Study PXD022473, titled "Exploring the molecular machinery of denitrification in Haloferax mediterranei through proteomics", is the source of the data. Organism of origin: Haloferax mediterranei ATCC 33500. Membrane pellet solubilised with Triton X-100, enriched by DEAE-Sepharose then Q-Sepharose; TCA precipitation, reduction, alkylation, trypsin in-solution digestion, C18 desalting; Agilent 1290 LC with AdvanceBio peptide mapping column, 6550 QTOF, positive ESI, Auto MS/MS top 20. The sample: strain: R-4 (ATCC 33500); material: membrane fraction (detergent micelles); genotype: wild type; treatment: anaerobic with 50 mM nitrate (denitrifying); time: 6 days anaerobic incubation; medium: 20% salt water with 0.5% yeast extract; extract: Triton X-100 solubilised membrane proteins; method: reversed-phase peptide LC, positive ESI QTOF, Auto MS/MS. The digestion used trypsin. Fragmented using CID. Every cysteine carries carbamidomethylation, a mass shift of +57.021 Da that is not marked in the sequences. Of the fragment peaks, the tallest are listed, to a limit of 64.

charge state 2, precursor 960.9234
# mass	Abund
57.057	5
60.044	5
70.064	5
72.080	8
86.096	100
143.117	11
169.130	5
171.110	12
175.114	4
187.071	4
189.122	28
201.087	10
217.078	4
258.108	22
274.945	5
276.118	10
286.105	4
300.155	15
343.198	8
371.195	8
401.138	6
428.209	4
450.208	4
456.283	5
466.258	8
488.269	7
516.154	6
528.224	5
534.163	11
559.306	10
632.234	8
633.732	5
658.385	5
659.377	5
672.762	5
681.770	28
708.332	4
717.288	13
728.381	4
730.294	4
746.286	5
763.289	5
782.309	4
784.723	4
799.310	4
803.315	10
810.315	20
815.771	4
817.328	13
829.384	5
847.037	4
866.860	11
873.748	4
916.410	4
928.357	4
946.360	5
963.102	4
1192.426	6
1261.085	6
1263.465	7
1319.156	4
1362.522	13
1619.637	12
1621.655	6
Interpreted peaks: 189.12 = y2 | 488.27 = y5 | 559.31 = y6 | 658.39 = y7 | 217.08 = b2 | 534.16 = b5 | 817.33 = b8 | 946.36 = b9 | 1192.43 = b11 | 1263.47 = b12 | 1362.52 = b13 | 1619.64 = b16 | 286.11 = b3-H2O | 516.15 = b5-H2O | 799.31 = b8-H2O | 928.36 = b9-H2O | 276.12 = a3 | 187.07 = internal EG | 201.09 = internal AE | 258.11 = internal AEG | 300.16 = internal VAE | 528.22 = internal PSVED | 60.04 = S immonium | 70.06 = P immonium | 72.08 = V immonium | 86.10 = L/I immonium
Possible sequences:
1. ESSDDPSVEDMAVAEGILG, probability 99%
Error: +0.8 ppm | Backbone bonds with an ion: 10 of 18 | Source protein: Cytochrome B (norB, I3R6L7) | Neutral mass: 1919.832 Da | Specificity: one end was not made by the enzyme | Order not shown by the fragments: E1-S2, S3-D5, P6-V8, D10-M11, E15-G16, L18-G19